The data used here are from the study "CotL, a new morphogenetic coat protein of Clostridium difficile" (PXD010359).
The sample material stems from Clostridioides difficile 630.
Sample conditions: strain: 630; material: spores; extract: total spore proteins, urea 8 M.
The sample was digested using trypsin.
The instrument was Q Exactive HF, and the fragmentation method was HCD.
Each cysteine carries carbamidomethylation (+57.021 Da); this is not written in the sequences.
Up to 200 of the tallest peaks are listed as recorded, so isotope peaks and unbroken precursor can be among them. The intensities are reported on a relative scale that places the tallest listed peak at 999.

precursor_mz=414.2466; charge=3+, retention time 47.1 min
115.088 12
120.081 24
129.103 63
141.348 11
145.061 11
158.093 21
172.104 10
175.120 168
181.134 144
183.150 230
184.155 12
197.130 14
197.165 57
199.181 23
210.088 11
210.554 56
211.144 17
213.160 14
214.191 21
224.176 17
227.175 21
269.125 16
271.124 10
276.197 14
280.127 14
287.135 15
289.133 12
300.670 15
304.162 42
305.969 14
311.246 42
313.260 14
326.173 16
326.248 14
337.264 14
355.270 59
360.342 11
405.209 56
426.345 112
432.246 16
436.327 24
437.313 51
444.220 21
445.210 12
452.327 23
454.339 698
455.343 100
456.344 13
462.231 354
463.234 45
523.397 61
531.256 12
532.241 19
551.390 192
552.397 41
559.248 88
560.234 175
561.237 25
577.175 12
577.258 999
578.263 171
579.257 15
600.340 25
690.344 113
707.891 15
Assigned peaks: y1-NH3 at 158.093; y1 at 175.120; internal-PI-CO at 183.150; internal-PI-CO 13C at 184.155; internal-VP at 197.130; internal-IL-CO at 199.181; internal-PI at 211.144; internal-LV at 213.160; a2 at 214.191; b2-H2O at 224.176; internal-IL at 227.175; b5(2+) at 276.197; y5-H2O(2+) at 280.127; y2-NH3 at 287.135; y5(2+) at 289.133; y2 at 304.162; internal-PID at 326.173; b3-H2O at 337.264; b3 at 355.270; y3 at 405.209; a4 at 426.345; b4-H2O at 436.327; b4-NH3 at 437.313; y4-H2O at 444.220; y4-NH3 at 445.210; b4 at 454.339; b4 13C at 455.343; b4 13C2 at 456.344; y4 at 462.231; y4 13C at 463.234; a5 at 523.397; b5 at 551.390; b5 13C at 552.397; y5-H2O at 559.248; y5-NH3 at 560.234; y5-NH3 13C at 561.237; y5 at 577.258; y5 13C at 578.263; y6 at 690.344
Best candidate: KILVPIDGTER, 0.99
Molecular formula: C55H97N15O17
Share of listed intensity explained: 86%
Cleavages seen: 8 of 10
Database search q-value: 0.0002
Organism: Clostridioides difficile
Precursor neutral mass: 1239.718 Da
Order not shown by the fragments: K1-L3